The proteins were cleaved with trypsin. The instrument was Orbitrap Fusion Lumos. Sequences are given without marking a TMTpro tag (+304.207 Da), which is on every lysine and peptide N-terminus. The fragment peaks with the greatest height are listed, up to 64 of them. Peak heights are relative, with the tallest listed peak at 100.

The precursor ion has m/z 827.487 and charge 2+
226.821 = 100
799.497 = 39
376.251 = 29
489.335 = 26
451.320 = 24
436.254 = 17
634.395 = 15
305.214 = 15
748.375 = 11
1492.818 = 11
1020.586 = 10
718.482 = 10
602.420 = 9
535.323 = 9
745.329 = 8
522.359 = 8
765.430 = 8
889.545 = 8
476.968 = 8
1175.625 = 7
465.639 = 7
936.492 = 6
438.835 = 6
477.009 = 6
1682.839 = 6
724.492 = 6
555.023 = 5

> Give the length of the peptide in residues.
It has 10 residues.

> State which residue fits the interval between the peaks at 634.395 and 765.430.
A gap of 131.035 fits methionine (M), residue mass 131.040.

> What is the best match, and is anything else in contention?
MVVMGNGPLK
How sure: high, 99%
Also possible: none

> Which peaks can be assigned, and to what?
ion	m/z
whole tag	305.214
b1	436.254
y1	451.320
b2	535.323
b3	634.395
y4	718.482
b4	765.430
y6	889.545
b6	936.492
y7	1020.586

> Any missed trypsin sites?
It has none.